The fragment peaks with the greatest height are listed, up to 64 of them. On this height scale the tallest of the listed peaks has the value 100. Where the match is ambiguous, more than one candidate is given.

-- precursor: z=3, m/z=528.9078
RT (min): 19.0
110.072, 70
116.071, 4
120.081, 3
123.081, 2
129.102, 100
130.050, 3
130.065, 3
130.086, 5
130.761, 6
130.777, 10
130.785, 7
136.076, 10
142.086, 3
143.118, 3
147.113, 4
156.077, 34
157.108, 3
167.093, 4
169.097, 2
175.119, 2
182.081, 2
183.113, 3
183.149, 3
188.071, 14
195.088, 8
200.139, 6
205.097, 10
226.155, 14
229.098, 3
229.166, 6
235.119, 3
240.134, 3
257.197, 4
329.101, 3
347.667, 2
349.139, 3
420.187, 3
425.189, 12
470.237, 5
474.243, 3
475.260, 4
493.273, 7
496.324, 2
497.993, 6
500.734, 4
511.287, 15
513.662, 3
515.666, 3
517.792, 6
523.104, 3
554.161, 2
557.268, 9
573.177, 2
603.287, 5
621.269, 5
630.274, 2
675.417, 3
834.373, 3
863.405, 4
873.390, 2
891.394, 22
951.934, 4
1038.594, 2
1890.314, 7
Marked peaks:
imm. H 110.072
imm. Y 136.076
y1 156.077
y2-H2O 195.088
y7++ 347.667
y5 470.237
b4 474.243
y6 557.268
b5 603.287
b13-H2O++ 621.269
b13++ 630.274
b8 834.373
a9 863.405
b9-H2O 873.390
b9 891.394
Ranked matches:
  RGPYESGSGHSSGLGH (0.99)
Modifications: none; Molecular formula: C65H97N23O24; Calculated monoisotopic mass: 1583.7077 Da; Explained intensity: 36%; Bond coverage: 8 of 15; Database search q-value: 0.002; Protein: Hornerin (HRNR, Q86YZ3); Taxon: Homo sapiens; Precursor neutral mass: 1583.702 Da; Residues whose order the peaks leave open: R1-Y4, S6-S8, S12-G13, L14-G15

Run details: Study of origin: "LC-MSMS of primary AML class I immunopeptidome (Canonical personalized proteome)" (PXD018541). The analysed material came from Homo sapiens. No enzymatic digestion preceded the measurement of these peptides. The data come from Q Exactive HF.